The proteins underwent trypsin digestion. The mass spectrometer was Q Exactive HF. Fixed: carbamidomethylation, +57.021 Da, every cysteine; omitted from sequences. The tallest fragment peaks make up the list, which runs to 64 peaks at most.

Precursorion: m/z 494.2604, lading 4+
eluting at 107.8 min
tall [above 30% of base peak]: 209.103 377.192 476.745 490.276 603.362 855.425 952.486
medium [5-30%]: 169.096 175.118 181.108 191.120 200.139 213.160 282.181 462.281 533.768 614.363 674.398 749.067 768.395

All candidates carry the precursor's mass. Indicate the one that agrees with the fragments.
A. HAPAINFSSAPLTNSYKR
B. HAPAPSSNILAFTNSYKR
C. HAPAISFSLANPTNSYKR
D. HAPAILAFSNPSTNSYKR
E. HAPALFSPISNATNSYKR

Choose D, HAPAILAFSNPSTNSYKR.

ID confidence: confident, 99%
Interpreted peaks: 175.12 -> y1, 768.40 -> y6, 855.43 -> y7, 952.49 -> y8, 476.75 -> y8^2, 533.77 -> y9^2, 209.10 -> b2, 377.19 -> b4, 490.28 -> b5, 603.36 -> b6, 674.40 -> b7, 181.11 -> a2, 462.28 -> a5, 169.10 -> internal-AP, 282.18 -> internal-PAI